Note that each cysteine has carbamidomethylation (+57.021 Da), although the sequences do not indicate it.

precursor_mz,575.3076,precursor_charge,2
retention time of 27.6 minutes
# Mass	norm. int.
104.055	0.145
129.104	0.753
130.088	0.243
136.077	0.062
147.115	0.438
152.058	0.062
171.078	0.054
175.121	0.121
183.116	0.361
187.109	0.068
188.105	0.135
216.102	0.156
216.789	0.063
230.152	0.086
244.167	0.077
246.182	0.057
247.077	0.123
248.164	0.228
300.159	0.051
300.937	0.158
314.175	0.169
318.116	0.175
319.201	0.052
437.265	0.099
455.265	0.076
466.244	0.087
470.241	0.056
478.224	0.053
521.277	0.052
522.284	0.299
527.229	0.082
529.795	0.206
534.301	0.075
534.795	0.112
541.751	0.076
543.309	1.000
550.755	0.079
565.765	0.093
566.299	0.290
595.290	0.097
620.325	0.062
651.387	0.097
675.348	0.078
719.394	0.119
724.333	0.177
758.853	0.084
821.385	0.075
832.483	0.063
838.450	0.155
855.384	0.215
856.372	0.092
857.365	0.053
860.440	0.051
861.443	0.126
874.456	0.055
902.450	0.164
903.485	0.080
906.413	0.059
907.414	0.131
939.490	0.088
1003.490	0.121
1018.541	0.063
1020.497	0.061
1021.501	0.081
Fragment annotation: 147.115 = y1 +K | 620.325 = y5 | 719.394 = y6 +V | 832.483 = y7 +L | 1018.541 = y9 +DA | 247.077 = b2 +MD | 318.116 = b3 +A | 1003.490 = b9 | 129.104 = y1-18 | 130.088 = y1-17 | 857.365 = b8-18 | 566.299 = p-18^2 | 300.159 = internal-DAL | 104.055 = immonium M
Peptide: MDALVESEKK, 0.90
Calculated mass: 1148.5747 Da; Mass error: +22.5 ppm; Share of listed intensity explained: 30%; Protein: Small ribosomal subunit protein uS19 (rpsS, A0A2R7ZUA7); Protein positions: 19-28; Taxon: Carnobacterium divergens; Stretches of unproven order: E6-K9

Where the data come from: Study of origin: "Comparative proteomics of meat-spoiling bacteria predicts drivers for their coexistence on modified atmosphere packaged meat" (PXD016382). Recorded for this sample: material: bacterial cells; medium: meat simulation medium; time: exponential growth phase. The proteins had been digested by trypsin. The measurements used Q Exactive HF-X as the mass spectrometer and HCD for fragmentation.